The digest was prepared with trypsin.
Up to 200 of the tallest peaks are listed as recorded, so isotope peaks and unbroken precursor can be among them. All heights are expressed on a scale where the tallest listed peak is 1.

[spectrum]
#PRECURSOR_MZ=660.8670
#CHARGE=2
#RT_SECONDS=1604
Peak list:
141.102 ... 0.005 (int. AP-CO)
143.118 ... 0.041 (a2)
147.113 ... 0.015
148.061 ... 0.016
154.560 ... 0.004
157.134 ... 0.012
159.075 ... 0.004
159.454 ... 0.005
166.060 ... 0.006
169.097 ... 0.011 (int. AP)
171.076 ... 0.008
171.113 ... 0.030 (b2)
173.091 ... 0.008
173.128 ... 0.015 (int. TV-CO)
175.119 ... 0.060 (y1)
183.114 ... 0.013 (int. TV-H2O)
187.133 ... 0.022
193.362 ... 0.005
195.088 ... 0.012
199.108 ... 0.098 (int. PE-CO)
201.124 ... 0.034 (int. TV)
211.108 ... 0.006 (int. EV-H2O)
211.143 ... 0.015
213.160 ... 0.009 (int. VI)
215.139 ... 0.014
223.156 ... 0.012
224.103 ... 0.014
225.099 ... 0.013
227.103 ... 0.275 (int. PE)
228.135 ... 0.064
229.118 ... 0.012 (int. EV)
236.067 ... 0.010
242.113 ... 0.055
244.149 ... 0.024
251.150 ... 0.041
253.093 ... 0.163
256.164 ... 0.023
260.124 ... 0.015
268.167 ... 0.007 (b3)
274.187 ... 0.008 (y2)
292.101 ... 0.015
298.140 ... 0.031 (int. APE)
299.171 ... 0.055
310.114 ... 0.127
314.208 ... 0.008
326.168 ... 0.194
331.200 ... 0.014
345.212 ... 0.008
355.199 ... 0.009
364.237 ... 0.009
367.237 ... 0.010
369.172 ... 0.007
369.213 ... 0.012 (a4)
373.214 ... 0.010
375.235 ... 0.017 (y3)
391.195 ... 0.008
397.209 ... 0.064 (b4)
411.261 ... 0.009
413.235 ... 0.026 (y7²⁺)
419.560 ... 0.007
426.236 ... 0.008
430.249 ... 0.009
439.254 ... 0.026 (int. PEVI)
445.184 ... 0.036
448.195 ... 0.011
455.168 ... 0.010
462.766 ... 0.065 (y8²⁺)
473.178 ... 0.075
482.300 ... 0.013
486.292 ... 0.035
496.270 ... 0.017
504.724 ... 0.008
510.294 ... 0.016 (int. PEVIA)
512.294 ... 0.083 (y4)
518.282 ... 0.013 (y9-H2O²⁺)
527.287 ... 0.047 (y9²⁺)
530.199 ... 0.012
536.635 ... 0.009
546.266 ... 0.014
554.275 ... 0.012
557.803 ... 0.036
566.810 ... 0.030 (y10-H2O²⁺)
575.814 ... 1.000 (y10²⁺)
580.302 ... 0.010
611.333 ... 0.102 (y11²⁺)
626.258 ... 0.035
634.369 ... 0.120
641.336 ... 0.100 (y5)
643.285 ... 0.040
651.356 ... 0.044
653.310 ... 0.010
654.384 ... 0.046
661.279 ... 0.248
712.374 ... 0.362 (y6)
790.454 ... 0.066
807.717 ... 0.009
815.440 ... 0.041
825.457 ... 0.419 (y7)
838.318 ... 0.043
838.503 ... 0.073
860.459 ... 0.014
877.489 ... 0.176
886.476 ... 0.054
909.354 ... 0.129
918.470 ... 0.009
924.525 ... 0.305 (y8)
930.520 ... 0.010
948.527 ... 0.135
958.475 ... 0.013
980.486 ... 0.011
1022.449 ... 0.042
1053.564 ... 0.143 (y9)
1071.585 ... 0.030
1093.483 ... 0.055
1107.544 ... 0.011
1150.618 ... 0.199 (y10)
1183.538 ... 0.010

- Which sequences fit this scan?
  VAPEVIAEHTVR (prob. 99%)